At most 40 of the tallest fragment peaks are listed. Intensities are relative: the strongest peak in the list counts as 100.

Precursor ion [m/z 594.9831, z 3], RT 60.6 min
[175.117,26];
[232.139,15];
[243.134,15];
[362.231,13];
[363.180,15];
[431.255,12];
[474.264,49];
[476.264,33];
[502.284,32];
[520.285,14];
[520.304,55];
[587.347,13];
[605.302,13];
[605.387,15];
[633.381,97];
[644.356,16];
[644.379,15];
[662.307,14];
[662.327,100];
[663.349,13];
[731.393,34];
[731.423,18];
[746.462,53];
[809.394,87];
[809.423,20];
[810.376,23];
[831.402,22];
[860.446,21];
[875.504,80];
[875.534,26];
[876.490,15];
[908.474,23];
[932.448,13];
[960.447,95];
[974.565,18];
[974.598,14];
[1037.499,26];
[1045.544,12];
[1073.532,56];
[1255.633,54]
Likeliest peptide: (itraq8)-GGTLLEVFGELMGR
Probability correct: 99%
Mods: an iTRAQ 8-plex tag on the N-terminus
Backbone bonds with an ion: 12 of 13
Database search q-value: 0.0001
Interpreted peaks:
[175.117,26] = y1;
[232.139,15] = y2;
[243.134,15] = int LE;
[362.231,13] = b1;
[363.180,15] = y3;
[431.255,12] = none;
[474.264,49] = none;
[476.264,33] = y4;
[502.284,32] = b3-H2O;
[520.285,14] = none;
[520.304,55] = b3;
[587.347,13] = none;
[605.302,13] = y5;
[605.387,15] = a4;
[633.381,97] = b4;
[644.356,16] = none;
[644.379,15] = none;
[662.307,14] = none;
[662.327,100] = y6;
[663.349,13] = none;
[731.393,34] = none;
[731.423,18] = none;
[746.462,53] = b5;
[809.394,87] = y7;
[809.423,20] = none;
[810.376,23] = none;
[831.402,22] = none;
[860.446,21] = none;
[875.504,80] = b6;
[875.534,26] = none;
[876.490,15] = none;
[908.474,23] = y8;
[932.448,13] = none;
[960.447,95] = none;
[974.565,18] = none;
[974.598,14] = b7;
[1037.499,26] = y9;
[1045.544,12] = none;
[1073.532,56] = none;
[1255.633,54] = none

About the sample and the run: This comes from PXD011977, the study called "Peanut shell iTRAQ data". Biological source: Arachis hypogaea. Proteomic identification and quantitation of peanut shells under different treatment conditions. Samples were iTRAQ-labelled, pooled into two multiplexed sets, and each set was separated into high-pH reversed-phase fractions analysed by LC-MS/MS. Sample details: run type: fraction series; material: shell; extract: high-pH reversed-phase peptide fraction; itraq channels: mixed treatment conditions. The sample was digested using trypsin. Instrument | TripleTOF 5600.